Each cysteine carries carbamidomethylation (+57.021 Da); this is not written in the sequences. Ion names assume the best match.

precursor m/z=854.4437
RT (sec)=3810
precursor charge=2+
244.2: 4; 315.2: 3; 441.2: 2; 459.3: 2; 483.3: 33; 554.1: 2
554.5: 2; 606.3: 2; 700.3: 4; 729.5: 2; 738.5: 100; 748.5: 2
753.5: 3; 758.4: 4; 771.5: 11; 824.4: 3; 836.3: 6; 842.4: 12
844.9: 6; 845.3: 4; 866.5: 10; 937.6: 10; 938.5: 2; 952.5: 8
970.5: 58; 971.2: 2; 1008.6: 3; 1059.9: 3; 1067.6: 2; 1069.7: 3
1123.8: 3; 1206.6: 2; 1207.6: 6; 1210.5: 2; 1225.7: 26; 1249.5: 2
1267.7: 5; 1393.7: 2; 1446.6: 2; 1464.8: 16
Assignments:
244.2,y2
315.2,y3
483.3,y5
554.5,y6
738.5,y8
866.5,y9
937.6,y10
1008.6,y11
1267.7,y14
700.3,b7
771.5,b8
842.4,b9
970.5,b10
1067.6,b11
1225.7,b13
1393.7,b15
1464.8,b16
753.5,b8-H2O
824.4,b9-H2O
952.5,b10-H2O
1207.6,b13-H2O
938.5,y10 M+1
Ranking:
1. VIDLGSDAAQPSAPAAPK (99%)
Calculated monoisotopic mass: 1706.8839 Da
Precursor mass error: -6.5 ppm
Share of listed intensity explained: 87%
Bonds covered: 10 of 17
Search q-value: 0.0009
Protein's organism: Prymnesium parvum
Measured neutral mass: 1706.873 Da
Peptide ends: one end was not made by the enzyme
Residues the ladder does not order: V1-L4, G5-D7, P14-A15, P17-K18

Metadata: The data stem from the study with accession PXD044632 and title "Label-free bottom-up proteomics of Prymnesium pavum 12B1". Origin (species): Prymnesium parvum. Conditions of this sample: strain: 12B1; material: lyophilized cell pellet; extract: tryptic peptides (urea/SDS lysate). Proteolysis: trypsin. Acquisition details: instrument Orbitrap Fusion, fragmentation CID. Fragment tolerance: 0.5 m/z.